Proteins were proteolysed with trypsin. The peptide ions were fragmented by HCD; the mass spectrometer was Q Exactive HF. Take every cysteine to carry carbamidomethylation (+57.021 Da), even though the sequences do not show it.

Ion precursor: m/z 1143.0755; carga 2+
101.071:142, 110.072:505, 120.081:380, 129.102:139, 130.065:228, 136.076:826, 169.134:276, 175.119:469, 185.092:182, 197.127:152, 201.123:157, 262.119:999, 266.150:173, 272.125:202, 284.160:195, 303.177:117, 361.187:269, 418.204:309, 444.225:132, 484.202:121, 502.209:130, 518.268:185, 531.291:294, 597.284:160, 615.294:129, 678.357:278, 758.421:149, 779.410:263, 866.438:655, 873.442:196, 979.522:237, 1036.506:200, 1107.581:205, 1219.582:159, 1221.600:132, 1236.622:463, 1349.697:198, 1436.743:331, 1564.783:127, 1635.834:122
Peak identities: 262.119: b2, 866.438: y7, 175.119: y1, 1236.622: y10, 120.081: imm. F, 1436.743: y12, 418.204: y3, 531.291: y4, 678.357: y5, 361.187: b3, 779.410: y6, 979.522: y8, 1107.581: y9, 1349.697: y11, 201.123: int(VT), 101.071: imm. Q, 444.225: b4-H2O, 1564.783: y13, 1635.834: y14
Proposed peptide: FNVTTSAQSIEQLSTFLNER, probability 99%
PTMs: none; Theoretical neutral mass: 2284.1335 Da; Explained intensity: 57%; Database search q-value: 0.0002; Observed mass: 2284.136 Da; Stretches of unproven order: F1-N2, T4-S6, N18-E19